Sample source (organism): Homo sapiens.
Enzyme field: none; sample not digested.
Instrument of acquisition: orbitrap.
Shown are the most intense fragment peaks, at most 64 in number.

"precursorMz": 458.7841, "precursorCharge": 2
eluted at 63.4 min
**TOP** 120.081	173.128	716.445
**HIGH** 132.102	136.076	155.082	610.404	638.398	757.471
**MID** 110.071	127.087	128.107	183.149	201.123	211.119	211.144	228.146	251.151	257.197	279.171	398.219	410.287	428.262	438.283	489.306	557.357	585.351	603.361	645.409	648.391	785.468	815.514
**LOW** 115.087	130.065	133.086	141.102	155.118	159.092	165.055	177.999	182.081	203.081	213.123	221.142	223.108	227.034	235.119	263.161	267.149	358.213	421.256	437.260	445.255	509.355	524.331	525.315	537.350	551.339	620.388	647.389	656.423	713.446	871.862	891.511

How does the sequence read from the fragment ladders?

The neutral mass calculated from the precursor m/z 458.7841 and charge 2+ is 915.554 Da.

Reading the y ions from the C-terminus, with water plus a proton (19.018) as the start:
y1 132.102: +113.084 = L/I
y2 279.171: +147.069 = F
y4 489.306: +210.135 = tentatively L/I + P, order unknown
y5 645.409: +156.103 = R
y6 716.445: +71.036 = A
y7 815.514: +99.069 = V
Beyond the last y ion, up to the whole peptide (MH+): 101.05 = T

b ladder (N-terminus first), start = proton (1.007):
b2 201.123: +200.116 = tentatively L/I + S, or T + V, order unknown
b4 428.262: +227.139 = tentatively A + R, or L/I + N, or Q + V, order unknown
b5 525.315: +97.053 = P
b6 638.398: +113.083 = L/I
b7 785.468: +147.070 = F
Whole peptide (MH+, less water) minus the last b ion: 113.08 = L/I

Match: TVARPLFL, calculated mass 915.554 Da. Note that the steps do not separate L from I.

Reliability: near certain, 99%
Labelled peaks: 716.445 = y6, 173.128 = a2, 120.081 = imm F, 610.404 = a6, 638.398 = b6, 757.471 = a7, 132.102 = y1, 201.123 = b2, 815.514 = y7, 183.149 = int(PL-CO), 428.262 = b4, 228.146 = int(AR), 211.144 = int(PL), 785.468 = b7, 279.171 = y2, 489.306 = y4, 438.283 = int(ARPL), 645.409 = y5, 358.213 = int(PLF), 525.315 = b5, 263.161 = b5(2+), 620.388 = b6-H2O